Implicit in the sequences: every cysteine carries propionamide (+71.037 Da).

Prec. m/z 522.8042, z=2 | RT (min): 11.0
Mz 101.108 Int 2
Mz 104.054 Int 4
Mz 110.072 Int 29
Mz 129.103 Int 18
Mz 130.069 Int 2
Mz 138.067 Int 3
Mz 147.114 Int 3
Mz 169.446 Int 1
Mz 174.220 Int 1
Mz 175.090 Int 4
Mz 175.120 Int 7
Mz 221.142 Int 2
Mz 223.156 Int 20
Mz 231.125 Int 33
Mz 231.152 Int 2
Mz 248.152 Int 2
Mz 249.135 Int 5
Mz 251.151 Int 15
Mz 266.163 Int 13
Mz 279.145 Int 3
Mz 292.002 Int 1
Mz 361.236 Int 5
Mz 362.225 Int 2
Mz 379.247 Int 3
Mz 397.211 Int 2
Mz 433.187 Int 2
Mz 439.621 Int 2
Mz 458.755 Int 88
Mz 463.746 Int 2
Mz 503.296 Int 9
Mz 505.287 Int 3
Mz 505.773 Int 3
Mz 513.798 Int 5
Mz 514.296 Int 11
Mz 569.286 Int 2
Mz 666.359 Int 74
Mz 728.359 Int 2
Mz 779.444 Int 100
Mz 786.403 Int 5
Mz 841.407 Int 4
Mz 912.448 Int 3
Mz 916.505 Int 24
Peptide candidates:
1. KHIYTNLR: 0.99
Monoisotopic mass: 1043.5876 Da | Precursor mass error: +6.0 ppm | Share of listed intensity explained: 77% | Cleavages seen: 5 of 7 | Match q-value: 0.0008 | Protein: succinate dehydrogenase (SAMN02745219_01469, A0A1M6FHB4) | Residues: 336-343 | Measured neutral mass: 1043.594 Da
Matched peaks:
Mz 101.108 Int 2 a1
Mz 104.054 Int 4 ?
Mz 110.072 Int 29 immonium H
Mz 129.103 Int 18 ?
Mz 130.069 Int 2 ?
Mz 138.067 Int 3 ?
Mz 147.114 Int 3 ?
Mz 169.446 Int 1 ?
Mz 174.220 Int 1 ?
Mz 175.090 Int 4 ?
Mz 175.120 Int 7 y1
Mz 221.142 Int 2 ?
Mz 223.156 Int 20 internal HI-CO
Mz 231.125 Int 33 ?
Mz 231.152 Int 2 ?
Mz 248.152 Int 2 b2-H2O
Mz 249.135 Int 5 b2-NH3
Mz 251.151 Int 15 internal HI
Mz 266.163 Int 13 b2
Mz 279.145 Int 3 ?
Mz 292.002 Int 1 ?
Mz 361.236 Int 5 b3-H2O
Mz 362.225 Int 2 ?
Mz 379.247 Int 3 b3
Mz 397.211 Int 2 ?
Mz 433.187 Int 2 ?
Mz 439.621 Int 2 ?
Mz 458.755 Int 88 y7^2
Mz 463.746 Int 2 ?
Mz 503.296 Int 9 y4
Mz 505.287 Int 3 ?
Mz 505.773 Int 3 ?
Mz 513.798 Int 5 precursor-H2O^2
Mz 514.296 Int 11 ?
Mz 569.286 Int 2 ?
Mz 666.359 Int 74 y5
Mz 728.359 Int 2 ?
Mz 779.444 Int 100 y6
Mz 786.403 Int 5 ?
Mz 841.407 Int 4 ?
Mz 912.448 Int 3 ?
Mz 916.505 Int 24 y7

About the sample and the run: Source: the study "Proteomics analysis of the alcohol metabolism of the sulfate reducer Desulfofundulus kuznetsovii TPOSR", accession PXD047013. Origin (species): Desulfofundulus sp. TPOSR. Sample conditions: strain: TPOSR (DSM 110707); genome: GCF_011393055.1; material: cells; treatment: lactate (20 mM) as electron donor; time: mid-exponential phase. For digestion, trypsin was used. MS2 spectra: HCD, acquired on Orbitrap Exploris 480.